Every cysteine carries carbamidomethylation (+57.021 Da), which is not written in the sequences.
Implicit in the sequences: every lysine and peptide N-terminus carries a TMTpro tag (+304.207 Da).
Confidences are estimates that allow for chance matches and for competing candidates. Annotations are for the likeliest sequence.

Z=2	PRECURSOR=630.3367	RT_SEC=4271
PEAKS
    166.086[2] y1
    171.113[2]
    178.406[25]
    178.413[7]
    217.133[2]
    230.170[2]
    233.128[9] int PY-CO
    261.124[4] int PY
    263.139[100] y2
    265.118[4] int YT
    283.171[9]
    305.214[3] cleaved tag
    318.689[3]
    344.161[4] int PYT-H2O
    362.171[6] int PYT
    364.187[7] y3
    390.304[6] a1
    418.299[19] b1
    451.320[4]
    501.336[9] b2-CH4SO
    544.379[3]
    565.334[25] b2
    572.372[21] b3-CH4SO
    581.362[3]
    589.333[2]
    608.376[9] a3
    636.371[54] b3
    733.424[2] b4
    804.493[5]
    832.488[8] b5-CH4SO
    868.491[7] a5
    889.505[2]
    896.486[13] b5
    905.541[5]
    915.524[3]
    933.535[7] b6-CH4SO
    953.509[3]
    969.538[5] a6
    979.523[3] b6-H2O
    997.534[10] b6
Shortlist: {"LM[+15.9949]APYTPF": "99%"}
Mods: oxidation on M2; Monoisotopic mass: 1258.6592 Da; Precursor mass error: -0.3 ppm; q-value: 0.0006; Organism: Homo sapiens; Neutral mass: 1258.659 Da; Termini: one end was not made by the enzyme; Order not shown by the fragments: none

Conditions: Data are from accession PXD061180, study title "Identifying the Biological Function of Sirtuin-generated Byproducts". Sample from Homo sapiens. Sample details: strain: HCT116; material: cell lysate; extract: soluble fraction after 48-58 °C heat gradient; multiplexed treatments: water control, O-acetyl-ADP-ribose, ADP-ribose, nicotinamide, NAD, AMP (1 mM each). Proteolytic enzyme: trypsin. Spectra were acquired by HCD fragmentation; the instrument was Orbitrap Fusion Lumos.